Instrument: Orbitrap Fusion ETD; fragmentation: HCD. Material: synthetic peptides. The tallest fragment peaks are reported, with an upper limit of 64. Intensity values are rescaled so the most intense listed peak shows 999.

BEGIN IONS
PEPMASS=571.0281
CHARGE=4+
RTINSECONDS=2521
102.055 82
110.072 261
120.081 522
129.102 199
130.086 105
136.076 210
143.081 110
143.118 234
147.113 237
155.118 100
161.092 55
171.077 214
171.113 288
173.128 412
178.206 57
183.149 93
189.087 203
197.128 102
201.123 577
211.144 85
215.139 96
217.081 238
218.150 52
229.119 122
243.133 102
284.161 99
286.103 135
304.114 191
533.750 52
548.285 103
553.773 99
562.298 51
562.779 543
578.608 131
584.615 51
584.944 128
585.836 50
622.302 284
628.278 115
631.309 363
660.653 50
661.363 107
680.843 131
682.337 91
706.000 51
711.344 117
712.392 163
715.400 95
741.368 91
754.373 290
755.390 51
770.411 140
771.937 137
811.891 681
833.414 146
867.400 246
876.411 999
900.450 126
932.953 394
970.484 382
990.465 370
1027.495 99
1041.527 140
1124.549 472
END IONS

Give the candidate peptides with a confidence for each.
LSTDIEDFVHPGHGDLSGWAK, 0.99

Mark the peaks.
147.113,y1
218.150,y2
548.285,y5
661.363,y6
833.414,y8
970.484,y9
1027.495,y10
1124.549,y11
562.779,y11^2
631.309,y12^2
680.843,y13^2
754.373,y14^2
811.891,y15^2
876.411,y16^2
584.615,y16^3
932.953,y17^2
622.302,y17^3
990.465,y18^2
660.653,y18^3
201.123,b2
867.400,b16^2
578.608,b16^3
129.102,y1-H2O
130.086,y1-NH3
553.773,y11-H2O^2
284.161,b3-H2O
173.128,a2
161.092,internal-ST-CO
171.077,internal-ST-H2O
189.087,internal-ST
215.139,internal-IE-CO
217.081,internal-TD
229.119,internal-DI
243.133,internal-IE
286.103,internal-STD-H2O
304.114,internal-STD
102.055,imm(E)
110.072,imm(H)
120.081,imm(F)

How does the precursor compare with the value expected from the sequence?
Since the calculated m/z is 571.0276, the error works out to +1.0 ppm.

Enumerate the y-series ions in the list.
y1, y2, y5, y6, y8, y9, y10, y11, y12, y13, y14, y15, y16, y17 and y18.